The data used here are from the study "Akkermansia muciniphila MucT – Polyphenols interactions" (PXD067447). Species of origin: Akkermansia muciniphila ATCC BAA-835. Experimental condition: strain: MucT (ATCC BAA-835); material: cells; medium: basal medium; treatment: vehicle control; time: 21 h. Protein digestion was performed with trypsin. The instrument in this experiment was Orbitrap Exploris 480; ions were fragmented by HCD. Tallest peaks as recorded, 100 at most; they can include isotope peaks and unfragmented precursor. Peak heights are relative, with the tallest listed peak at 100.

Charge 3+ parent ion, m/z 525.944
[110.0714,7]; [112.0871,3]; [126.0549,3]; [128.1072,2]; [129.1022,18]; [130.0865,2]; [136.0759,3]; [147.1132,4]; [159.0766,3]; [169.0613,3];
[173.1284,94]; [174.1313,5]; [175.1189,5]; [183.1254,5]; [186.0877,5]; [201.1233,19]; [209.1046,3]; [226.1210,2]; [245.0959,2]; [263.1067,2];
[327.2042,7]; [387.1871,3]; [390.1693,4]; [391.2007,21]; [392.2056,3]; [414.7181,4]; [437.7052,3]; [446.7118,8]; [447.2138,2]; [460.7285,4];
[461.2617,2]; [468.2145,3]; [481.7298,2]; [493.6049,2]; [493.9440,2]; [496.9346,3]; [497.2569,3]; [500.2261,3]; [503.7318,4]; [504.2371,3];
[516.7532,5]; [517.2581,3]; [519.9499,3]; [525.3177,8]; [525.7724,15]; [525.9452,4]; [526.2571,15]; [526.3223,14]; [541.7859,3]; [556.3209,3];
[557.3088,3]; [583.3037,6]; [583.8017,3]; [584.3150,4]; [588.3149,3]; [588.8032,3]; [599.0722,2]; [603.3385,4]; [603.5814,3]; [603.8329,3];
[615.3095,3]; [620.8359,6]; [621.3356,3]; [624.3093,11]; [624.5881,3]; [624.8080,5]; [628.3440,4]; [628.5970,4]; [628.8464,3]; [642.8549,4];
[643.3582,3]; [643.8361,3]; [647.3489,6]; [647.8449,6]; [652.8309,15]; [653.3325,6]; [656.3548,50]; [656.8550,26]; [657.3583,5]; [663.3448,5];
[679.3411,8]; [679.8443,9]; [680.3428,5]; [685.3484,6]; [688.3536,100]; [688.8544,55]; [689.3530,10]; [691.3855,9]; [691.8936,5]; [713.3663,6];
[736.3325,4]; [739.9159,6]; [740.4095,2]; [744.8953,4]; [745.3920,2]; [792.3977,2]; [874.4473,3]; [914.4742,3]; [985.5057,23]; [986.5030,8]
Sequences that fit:
* SLAERVQESGKPM[Oxidation]K: 0.99
Molecular formula: C65H114N20O23S
Share of listed intensity explained: 62%
Cleavages seen: 10 of 13
Stretches of unproven order: S9-K11, P12-M13
Peak labels:
112.0871 imm R-17
129.1022 y1-18
130.0865 y1-17
147.1132 y1
173.1284 a2
174.1313 a2+i
201.1233 b2
245.0959 int(PM[Oxidation])
327.2042 y3-64
391.2007 y3
392.2056 y3+i
460.7285 y8^2
496.9346 y13^3
525.9452 parent^3
557.3088 b5
584.3150 b11-18^2
588.3149 y10^2
620.8359 y11-64^2
621.3356 y11-64^2+i
643.8361 y11-18^2
652.8309 y11^2
653.3325 y11^2+i
656.3548 y12-64^2
656.8550 y12-64^2+i
657.3583 y12-64^2+2i
663.3448 y6
679.3411 y12-18^2
679.8443 y12-17^2
680.3428 y12-17^2+i
688.3536 y12^2
688.8544 y12^2+i
689.3530 y12^2+2i
744.8953 y13^2
745.3920 y13^2+i
792.3977 y7